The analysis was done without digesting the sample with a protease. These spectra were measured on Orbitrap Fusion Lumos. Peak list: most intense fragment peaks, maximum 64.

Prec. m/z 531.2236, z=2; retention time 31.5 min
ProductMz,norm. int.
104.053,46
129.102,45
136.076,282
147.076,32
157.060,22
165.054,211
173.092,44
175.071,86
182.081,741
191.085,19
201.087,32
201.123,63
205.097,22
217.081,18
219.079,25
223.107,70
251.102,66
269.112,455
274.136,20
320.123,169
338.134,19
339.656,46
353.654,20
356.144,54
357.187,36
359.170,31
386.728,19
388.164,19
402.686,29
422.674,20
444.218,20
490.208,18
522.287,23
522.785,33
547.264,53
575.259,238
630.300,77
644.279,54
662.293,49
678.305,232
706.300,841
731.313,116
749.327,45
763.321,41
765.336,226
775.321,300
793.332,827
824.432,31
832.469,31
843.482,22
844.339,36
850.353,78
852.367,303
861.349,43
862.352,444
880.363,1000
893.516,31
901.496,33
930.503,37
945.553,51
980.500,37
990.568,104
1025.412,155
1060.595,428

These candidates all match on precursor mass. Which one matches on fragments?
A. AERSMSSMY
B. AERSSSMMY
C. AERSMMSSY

C, peptide AERSMMSSY.

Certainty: secure, 99%
Peak labels:
182.08 → y1
269.11 → y2
356.14 → y3
861.35 → y7
201.09 → b2
357.19 → b3
444.22 → b4
575.26 → b5
706.30 → b6
353.65 → b6++
793.33 → b7
880.36 → b8
251.10 → y2-H2O
338.13 → y3-H2O
844.34 → y7-NH3
775.32 → b7-H2O
388.16 → b7-H2O++
862.35 → b8-H2O
173.09 → a2
547.26 → a5
678.31 → a6
765.34 → a7
852.37 → a8
147.08 → internal SS-CO
157.06 → internal SS-H2O
175.07 → internal SS
191.09 → internal SM-CO
219.08 → internal SM
104.05 → imm(M)
136.08 → imm(Y)